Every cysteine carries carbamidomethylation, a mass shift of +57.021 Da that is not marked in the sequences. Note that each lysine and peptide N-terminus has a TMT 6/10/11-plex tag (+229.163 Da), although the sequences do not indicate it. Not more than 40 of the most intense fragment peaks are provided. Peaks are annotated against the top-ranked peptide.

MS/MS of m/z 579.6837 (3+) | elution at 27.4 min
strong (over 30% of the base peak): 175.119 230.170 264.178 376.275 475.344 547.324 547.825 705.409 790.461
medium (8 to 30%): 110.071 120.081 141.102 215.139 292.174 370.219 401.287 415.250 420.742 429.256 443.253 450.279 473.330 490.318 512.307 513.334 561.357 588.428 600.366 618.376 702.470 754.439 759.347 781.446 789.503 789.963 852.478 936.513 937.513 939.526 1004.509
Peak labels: {"intact tag": 230.170, "y1": 376.275, "b7": 1004.509}
Candidate peptides:
* SSTQEEIKK, 90%
PTMs: only the fixed ones | Formula: C67[13C]12H136N15[15N]3O24 | Theoretical neutral mass: 1736.0288 Da | Intensity explained: 17% | Backbone bonds with an ion: 2 of 8 | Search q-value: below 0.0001 | Species: Mus musculus | Residues the ladder does not order: S1-I7

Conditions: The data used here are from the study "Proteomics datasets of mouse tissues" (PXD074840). The material is from Mus musculus. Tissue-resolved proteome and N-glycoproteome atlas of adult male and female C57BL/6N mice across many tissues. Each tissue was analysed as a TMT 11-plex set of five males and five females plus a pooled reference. Sample conditions: strain: C57BL/6N; sex: male and female mixed in TMT set. The protease used was trypsin. Setup: Orbitrap Exploris 240, HCD.